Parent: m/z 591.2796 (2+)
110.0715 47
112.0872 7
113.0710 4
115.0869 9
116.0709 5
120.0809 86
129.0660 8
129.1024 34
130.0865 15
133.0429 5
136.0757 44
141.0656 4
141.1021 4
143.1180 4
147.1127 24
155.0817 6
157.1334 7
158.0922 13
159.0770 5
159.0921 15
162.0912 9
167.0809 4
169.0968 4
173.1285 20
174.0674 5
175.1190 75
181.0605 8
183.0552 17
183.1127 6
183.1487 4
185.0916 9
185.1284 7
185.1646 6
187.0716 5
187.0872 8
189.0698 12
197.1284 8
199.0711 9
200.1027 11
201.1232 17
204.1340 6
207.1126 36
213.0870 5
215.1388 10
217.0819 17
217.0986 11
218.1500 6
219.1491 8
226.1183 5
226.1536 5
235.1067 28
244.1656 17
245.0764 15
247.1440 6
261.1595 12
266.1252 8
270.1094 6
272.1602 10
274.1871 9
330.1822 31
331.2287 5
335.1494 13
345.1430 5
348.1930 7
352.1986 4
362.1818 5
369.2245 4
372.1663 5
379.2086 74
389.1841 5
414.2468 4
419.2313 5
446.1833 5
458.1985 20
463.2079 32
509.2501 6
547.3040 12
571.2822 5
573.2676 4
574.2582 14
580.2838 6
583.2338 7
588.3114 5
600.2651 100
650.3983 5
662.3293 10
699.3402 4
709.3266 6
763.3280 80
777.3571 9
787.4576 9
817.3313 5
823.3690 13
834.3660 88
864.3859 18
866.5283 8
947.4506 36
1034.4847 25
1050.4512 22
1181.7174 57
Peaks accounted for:
175.1190 y1
335.1494 y2
463.2079 y3
600.2651 y4
763.3280 y5
834.3660 y6
947.4506 y7
1034.4847 y8
235.1067 b2
348.1930 b3
419.2313 b4
158.0922 y1-NH3
446.1833 y3-NH3
583.2338 y4-NH3
817.3313 y6-NH3
217.0986 b2-H2O
330.1822 b3-H2O
207.1126 a2
157.1334 int LA-CO
173.1285 int SL-CO
183.1127 int SL-H2O
185.1284 int LA
201.1232 int SL
266.1252 int HQ
272.1602 int SLA
372.1663 int AYH
110.0715 imm(H)
112.0872 imm(R-NH3)
120.0809 imm(F)
133.0429 imm(C(cam))
136.0757 imm(Y)
Putative peptide: FSLAYHQC[Carbamidomethyl]R
Confidence in the match: 0.99
Formula: C52H76N16O14S
Mass error: -0.1 ppm
Share of listed intensity explained: 54%
Cleavages seen: 8 of 8
Measured neutral mass: 1180.545 Da

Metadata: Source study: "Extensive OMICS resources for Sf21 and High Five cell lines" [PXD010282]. The study covers Spodoptera frugiperda and Trichoplusia ni. Sample conditions: strain: Sf21; material: cells; extract: tryptic peptides, high pH reversed-phase prefractionated; method: MaxQuant Andromeda peak list, HCD FTMS. Proteolysis: trypsin. Fragment peaks have been charge-reduced to 1+ wherever their charge could be determined.